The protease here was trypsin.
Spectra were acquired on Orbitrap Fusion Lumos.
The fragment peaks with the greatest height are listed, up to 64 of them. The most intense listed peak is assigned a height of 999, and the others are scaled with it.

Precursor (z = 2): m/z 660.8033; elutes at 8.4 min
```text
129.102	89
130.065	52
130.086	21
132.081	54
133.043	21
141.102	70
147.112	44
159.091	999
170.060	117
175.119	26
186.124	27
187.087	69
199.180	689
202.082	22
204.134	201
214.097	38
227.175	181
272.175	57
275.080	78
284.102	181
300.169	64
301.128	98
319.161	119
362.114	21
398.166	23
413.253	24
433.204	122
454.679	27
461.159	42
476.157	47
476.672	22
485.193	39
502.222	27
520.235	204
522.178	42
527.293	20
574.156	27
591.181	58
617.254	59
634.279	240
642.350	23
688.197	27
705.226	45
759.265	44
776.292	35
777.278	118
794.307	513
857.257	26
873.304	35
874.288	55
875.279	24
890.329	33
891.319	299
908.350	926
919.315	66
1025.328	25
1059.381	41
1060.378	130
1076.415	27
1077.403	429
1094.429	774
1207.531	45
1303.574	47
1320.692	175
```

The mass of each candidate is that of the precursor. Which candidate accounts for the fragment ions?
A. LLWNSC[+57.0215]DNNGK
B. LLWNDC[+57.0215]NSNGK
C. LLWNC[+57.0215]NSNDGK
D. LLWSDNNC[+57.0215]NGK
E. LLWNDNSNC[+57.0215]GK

C
Matching b and y ions: 10 for A, 10 for B, 13 for C, 8 for D and 10 for E.

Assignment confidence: confident
Annotated peaks: y1-H2O = 129.10; y1-NH3 = 130.09; Imm-C(cam) = 133.04; y1 = 147.11; Imm-W = 159.09; y2-H2O = 186.12; a2 = 199.18; internal NS = 202.08; y2 = 204.13; b2 = 227.18; internal LW-CO = 272.18; internal NC[+57.0215] = 275.08; internal LW = 300.17; internal WN = 301.13; y3 = 319.16; internal C[+57.0215]NS = 362.11; b3 = 413.25; y4 = 433.20; y8(2+) = 454.68; internal WNC[+57.0215] = 461.16; internal NC[+57.0215]NS = 476.16; y5-H2O = 502.22; y5 = 520.24; b4 = 527.29; y6-NH3 = 617.25; y6 = 634.28; y7-H2O = 776.29; y7-NH3 = 777.28; y7 = 794.31; y8-NH3 = 891.32; y8 = 908.35; y9-H2O = 1076.42; y9-NH3 = 1077.40; y9 = 1094.43